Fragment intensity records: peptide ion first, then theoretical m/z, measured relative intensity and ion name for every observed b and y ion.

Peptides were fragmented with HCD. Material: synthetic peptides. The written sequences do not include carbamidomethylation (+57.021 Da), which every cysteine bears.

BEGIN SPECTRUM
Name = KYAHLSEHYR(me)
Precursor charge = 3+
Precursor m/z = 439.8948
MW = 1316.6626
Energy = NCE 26
# m/z  相対強度 %  帰属
595.291  100  y9²⁺
478.241  50  y7²⁺
705.331  49  y5
513.759  48  y8²⁺
818.416  25  y6
500.262  22  b4
489.257  19  y3
618.299  16  y4
409.711  15  y6²⁺
245.132  12  y3²⁺
353.169  11  y5²⁺
352.198  10  y2
189.135  5  y1
350.692  4  b6²⁺
415.214  4  b7²⁺
250.634  3  b4²⁺
307.176  3  b5²⁺
955.474  3  y7
292.166  2  b2
309.653  2  y4²⁺
613.346  2  b5
829.420  2  b7
END SPECTRUM

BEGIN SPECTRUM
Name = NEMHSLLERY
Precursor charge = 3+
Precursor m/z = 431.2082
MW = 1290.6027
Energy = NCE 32
# m/z  相対強度 %  帰属
467.225  100  y3
580.309  75  y4
780.425  44  y6
338.182  22  y2
459.246  17  y7²⁺
693.393  16  y5
917.484  7  y7
524.766  6  y8²⁺
182.081  5  y1
290.658  5  y4²⁺
244.093  3  b2
512.192  3  b4
END SPECTRUM

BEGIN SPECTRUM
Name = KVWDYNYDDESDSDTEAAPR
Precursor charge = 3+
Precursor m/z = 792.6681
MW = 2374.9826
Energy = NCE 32
# m/z  相対強度 %  帰属
414.246  100  y4
272.172  77  y2
644.336  69  y6
846.395  64  y8
543.289  50  y5
343.209  47  y3
1048.454  47  y10
961.422  46  y9
759.363  43  y7
806.383  25  b6
1199.500  25  b9
692.340  23  b5
529.277  22  b4
1084.473  19  b8
969.446  18  b7
175.119  15  y1
228.171  11  b2
1328.543  9  b10
1177.497  7  y11
1292.524  7  y12
1530.602  4  b12
322.672  3  y6²⁺
1407.551  3  y13
917.358  2  b15²⁺
1415.575  2  b11
600.254  1  b9²⁺
664.775  1  b10²⁺
END SPECTRUM

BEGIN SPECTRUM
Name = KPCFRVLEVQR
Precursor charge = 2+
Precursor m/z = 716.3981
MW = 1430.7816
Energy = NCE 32
# m/z  相対強度 %  帰属
175.119  100  y1
402.246  47  y3
1030.550  43  b8
652.351  36  y10²⁺
1257.677  24  b10
743.441  18  y6
603.824  17  y9²⁺
226.155  11  b2
1129.619  11  b9
523.809  10  y8²⁺
689.355  9  b5
629.342  8  b10²⁺
533.254  7  b4
565.313  7  b9²⁺
531.289  6  y4
END SPECTRUM

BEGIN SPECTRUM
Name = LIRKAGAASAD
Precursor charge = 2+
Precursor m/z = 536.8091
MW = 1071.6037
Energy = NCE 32
# m/z  相対強度 %  帰属
470.290  100  b10²⁺
434.772  92  b9²⁺
781.504  76  b8
391.256  68  b8²⁺
205.082  62  y2
710.467  44  b7
134.045  26  y1
868.536  26  b9
292.114  23  y3
582.409  21  b5
355.737  20  b7²⁺
227.175  16  b2
383.277  15  b3
639.430  13  b6
846.443  12  y9
511.371  11  b4
363.151  10  y4
480.267  8  y10²⁺
939.573  7  b10
690.342  5  y8
320.219  4  b6²⁺
423.725  4  y9²⁺
491.210  3  y6
END SPECTRUM

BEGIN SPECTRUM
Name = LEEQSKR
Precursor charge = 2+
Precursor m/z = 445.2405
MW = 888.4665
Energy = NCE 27
# m/z  相対強度 %  帰属
647.347  100  y5
776.390  46  y6
243.134  44  b2
388.698  42  y6²⁺
324.177  26  y5²⁺
518.305  24  y4
175.119  15  y1
390.246  14  y3
303.214  3  y2
END SPECTRUM

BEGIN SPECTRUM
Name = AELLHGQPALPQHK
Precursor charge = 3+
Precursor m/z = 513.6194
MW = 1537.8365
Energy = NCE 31
# m/z  相対強度 %  帰属
509.283  100  y4
749.394  52  b7
201.087  30  b2
284.172  28  y2
790.457  28  y7
622.367  26  y5
917.484  24  b9
556.802  21  y10²⁺
255.145  19  y4²⁺
423.727  15  b8²⁺
669.886  14  y12²⁺
147.113  12  y1
395.732  12  y7²⁺
375.201  10  b7²⁺
459.246  10  b9²⁺
613.344  8  y11²⁺
621.336  8  b6
693.404  8  y6
314.171  7  b3
734.407  7  y13²⁺
564.314  6  b5
975.537  6  y9
412.230  2  y3
END SPECTRUM

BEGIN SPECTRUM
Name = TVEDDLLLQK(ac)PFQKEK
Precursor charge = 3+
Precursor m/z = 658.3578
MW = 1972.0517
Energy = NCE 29
# m/z  相対強度 %  帰属
886.975  100  y14²⁺
201.123  52  b2
776.430  49  y6
1187.678  22  y9
822.454  20  y13²⁺
946.536  19  y7
1074.594  17  y8
650.885  13  y10²⁺
594.343  11  y9²⁺
707.427  11  y11²⁺
404.250  8  y3
764.940  8  y12²⁺
147.113  6  y1
445.193  6  b4
1300.762  6  y10
276.155  5  y2
330.166  5  b3
936.509  5  y15²⁺
532.309  4  y4
537.801  3  y8²⁺
679.377  3  y5
388.719  1  y6²⁺
END SPECTRUM

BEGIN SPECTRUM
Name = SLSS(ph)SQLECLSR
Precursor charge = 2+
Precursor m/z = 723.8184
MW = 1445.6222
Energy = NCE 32
# m/z  相対強度 %  帰属
664.308  100  y5
777.392  96  y6
201.123  93  b2
535.266  65  y4
175.119  61  y1
262.151  53  y2
905.451  42  y7
1246.513  34  y10
375.235  26  y3
288.155  21  b3
END SPECTRUM

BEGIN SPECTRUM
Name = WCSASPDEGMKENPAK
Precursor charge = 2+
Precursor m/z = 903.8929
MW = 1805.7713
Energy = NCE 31
# m/z  相対強度 %  帰属
1215.567  100  y11
347.117  50  b2
1302.599  38  y12
1460.669  35  y14
315.203  28  y3
1003.488  22  y9
810.853  18  y15²⁺
874.445  16  y8
608.287  15  y11²⁺
434.149  12  b3
558.288  11  y5
730.838  11  y14²⁺
429.246  10  y4
651.803  10  y12²⁺
147.113  9  y1
1373.637  9  y13
592.218  5  b5
686.383  5  y6
505.186  4  b4
1492.583  4  b13
1118.515  3  y10
218.150  2  y2
END SPECTRUM